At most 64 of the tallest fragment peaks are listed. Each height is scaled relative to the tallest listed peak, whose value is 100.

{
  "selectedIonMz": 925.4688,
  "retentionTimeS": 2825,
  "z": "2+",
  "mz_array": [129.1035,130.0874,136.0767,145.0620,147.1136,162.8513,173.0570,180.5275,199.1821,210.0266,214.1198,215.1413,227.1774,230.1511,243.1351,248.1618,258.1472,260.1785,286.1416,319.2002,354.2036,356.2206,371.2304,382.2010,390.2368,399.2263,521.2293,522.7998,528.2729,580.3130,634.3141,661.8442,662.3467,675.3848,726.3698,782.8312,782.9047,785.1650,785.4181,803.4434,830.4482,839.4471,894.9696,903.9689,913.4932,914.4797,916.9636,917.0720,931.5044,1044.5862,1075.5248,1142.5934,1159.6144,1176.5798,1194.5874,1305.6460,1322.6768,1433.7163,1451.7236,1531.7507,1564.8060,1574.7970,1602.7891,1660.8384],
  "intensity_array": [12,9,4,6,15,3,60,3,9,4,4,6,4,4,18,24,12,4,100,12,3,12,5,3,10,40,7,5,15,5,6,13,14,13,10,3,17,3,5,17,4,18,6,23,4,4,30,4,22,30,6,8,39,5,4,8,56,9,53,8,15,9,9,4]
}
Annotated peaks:
ion	m/z
b2	286.1416
b1	173.0570
y11	1322.6768
y12	1451.7236
b3	399.2263
y10	1159.6144
precursor-17(2+)	916.9636
y9	1044.5862
y2	248.1618
y8	931.5044
y14(2+)	839.4471
int LE	243.1351
y7	803.4434
y13(2+)	782.9047
y13	1564.8060
b4	528.2729
y1	147.1136
y11(2+) 13C	662.3467
y11(2+)	661.8442
y6	675.3848
y3	319.2002
y1-18	129.1035
a2	258.1472
int LLE	356.2206
y12(2+)	726.3698
y4	390.2368
y1-17	130.0874
b13	1602.7891
int LL-28	199.1821
a13	1574.7970
y12-18	1433.7163
y10-17	1142.5934
y11-17	1305.6460
b12	1531.7507
int LEYD	521.2293
a1	145.0620
int LE-28	215.1413
a3	371.2304
y10(2+)	580.3130
y9(2+)	522.7998
int LL	227.1774
immonium Y	136.0767
y8-18	913.4932
y2-18	230.1511
y8-17	914.4797
y14-18(2+)	830.4482
Interpretation: [+43.0058]-ELLEYDLQQREAATK
Reliability: 90%
Modified residues: carbamylation on the N-terminus | Calculated monoisotopic mass: 1848.9218 Da | Precursor error: +0.7 ppm | Explained intensity: 90% | Cleavages seen: 13 of 14 | Observed mass: 1848.923 Da

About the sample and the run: Proteolytic enzyme: trypsin. MS2 spectra: HCD, acquired on Orbitrap Exploris 480.